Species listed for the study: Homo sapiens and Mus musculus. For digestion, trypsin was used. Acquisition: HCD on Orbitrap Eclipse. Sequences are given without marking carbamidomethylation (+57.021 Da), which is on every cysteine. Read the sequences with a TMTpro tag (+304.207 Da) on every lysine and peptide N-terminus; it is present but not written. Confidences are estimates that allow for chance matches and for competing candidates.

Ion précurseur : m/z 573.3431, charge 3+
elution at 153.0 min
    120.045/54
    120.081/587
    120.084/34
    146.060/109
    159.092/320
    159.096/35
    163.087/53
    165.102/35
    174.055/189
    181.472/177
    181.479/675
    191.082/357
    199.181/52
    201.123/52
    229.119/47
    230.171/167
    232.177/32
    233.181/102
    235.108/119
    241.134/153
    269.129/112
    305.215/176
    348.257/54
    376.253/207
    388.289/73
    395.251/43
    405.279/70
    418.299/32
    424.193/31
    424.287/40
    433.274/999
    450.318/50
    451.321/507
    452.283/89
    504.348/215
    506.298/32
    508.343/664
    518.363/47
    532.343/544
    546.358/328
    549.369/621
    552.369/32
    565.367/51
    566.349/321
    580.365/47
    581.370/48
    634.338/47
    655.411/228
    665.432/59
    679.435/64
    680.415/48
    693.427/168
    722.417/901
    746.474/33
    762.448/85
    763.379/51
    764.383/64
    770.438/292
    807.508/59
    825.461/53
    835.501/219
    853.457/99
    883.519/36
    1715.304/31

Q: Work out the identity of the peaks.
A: 451.321 [y1]; 508.343 [y2]; 655.411 [y3]; 770.438 [y4]; 883.519 [y5]; 376.253 [b1]; 433.274 [b2]; 532.343 [b3]; 722.417 [b4]; 835.501 [b5]; 348.257 [a1]; 405.279 [a2]; 504.348 [a3]; 807.508 [a5]; 201.123 [int ID-CO]; 229.119 [int ID]; 120.081 [F immonium]; 159.092 [W immonium]; 305.215 [tag ion]

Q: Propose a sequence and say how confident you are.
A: AGVW[Trp->Kynurenin]LIDFGK
Assignment confidence: highly likely

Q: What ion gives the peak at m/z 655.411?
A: m/z 655.411, ion y3, the last 3 residues (FGK), charge 1+.

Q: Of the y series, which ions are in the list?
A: y1, y2, y3, y4 and y5.

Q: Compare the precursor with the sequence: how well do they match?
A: The calculated m/z comes out at 573.3426, for an error of +0.9 ppm.

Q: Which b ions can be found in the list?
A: b1, b2, b3, b4 and b5.